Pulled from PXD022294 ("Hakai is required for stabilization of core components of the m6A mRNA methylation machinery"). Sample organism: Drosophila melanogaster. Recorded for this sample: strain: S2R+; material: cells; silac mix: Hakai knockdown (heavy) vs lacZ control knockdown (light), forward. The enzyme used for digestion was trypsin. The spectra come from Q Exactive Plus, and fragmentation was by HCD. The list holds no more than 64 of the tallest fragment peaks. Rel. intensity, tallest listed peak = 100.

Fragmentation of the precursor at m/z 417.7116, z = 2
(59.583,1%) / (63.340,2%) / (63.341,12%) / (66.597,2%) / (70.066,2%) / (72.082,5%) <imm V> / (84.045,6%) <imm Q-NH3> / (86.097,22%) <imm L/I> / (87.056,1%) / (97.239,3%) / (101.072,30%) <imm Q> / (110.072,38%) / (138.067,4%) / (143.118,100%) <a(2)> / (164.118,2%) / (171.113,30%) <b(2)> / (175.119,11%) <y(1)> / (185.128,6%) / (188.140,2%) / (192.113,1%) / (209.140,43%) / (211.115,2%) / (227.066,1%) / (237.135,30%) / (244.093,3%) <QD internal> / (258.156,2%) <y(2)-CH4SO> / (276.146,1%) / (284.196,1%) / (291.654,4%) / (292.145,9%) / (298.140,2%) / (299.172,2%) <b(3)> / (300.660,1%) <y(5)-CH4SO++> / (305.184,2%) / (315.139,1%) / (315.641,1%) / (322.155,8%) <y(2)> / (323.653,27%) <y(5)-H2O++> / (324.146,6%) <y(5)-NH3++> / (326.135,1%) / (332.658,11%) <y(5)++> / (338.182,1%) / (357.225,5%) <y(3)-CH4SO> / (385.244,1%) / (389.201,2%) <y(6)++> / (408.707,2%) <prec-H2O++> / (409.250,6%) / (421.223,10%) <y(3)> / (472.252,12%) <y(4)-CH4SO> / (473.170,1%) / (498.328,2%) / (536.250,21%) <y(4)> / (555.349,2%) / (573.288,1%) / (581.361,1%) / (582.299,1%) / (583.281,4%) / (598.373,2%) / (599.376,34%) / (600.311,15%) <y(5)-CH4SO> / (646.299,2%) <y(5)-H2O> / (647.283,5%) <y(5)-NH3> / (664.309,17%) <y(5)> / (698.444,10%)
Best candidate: GLQDVM(+15.99)R, probability 99%
PTMs: oxidation on M6; Formula: C33H59N11O12S; Calculated mass: 833.4065 Da; Share of listed intensity explained: 59%; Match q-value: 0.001; From protein: Chaperonin containing TCP1 subunit 6 (CCT6, Q9VXQ5); Organism: Drosophila melanogaster; Precursor neutral mass: 833.409 Da; Residues whose order the peaks leave open: none